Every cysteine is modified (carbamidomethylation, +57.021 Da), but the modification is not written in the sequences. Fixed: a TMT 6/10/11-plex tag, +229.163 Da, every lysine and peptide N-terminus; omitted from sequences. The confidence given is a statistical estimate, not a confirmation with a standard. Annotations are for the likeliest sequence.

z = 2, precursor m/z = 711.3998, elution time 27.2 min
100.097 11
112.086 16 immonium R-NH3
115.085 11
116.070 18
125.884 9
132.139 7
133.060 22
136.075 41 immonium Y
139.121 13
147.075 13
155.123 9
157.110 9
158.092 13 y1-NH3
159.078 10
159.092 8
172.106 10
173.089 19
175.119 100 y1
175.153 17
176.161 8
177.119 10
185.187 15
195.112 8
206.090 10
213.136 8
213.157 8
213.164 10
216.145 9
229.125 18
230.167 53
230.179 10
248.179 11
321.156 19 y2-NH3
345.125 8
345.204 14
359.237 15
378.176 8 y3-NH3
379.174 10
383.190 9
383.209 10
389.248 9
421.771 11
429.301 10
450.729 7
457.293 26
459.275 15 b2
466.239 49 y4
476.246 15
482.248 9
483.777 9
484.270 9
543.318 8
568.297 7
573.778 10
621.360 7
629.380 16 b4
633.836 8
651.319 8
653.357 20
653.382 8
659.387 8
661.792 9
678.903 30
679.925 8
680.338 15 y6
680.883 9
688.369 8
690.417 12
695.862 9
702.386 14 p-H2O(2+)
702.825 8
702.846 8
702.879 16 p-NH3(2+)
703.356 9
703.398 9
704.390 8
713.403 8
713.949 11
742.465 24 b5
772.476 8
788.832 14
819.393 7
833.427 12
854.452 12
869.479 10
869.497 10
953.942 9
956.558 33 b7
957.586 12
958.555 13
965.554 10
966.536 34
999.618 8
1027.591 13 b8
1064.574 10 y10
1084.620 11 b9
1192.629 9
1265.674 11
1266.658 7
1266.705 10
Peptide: QTAVIVDAGYR
Chance of being right: 99%
Molecular formula: C60[13C]4H105N16[15N]O19
Share of listed intensity explained: 30%
Cleavages seen: 8 of 10
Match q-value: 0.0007
From protein: Uncharacterized protein (HaLaN_21895, A0A699ZX19)
Residues: 106-116
Order not fixed by the main ion series: A3-V4, V6-D7

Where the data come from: Recorded for this sample: organism: Haematococcus pluvialis; material: extracellular vesicles from culture medium; treatment: high light (350 µmol/m2/s) and sodium acetate (45 mM) stress; extract: exosome protein extraction kit, tryptic peptides; method: TMT labelling, HPLC fractionation, LC-MS/MS. Enzymatic digestion was performed using trypsin.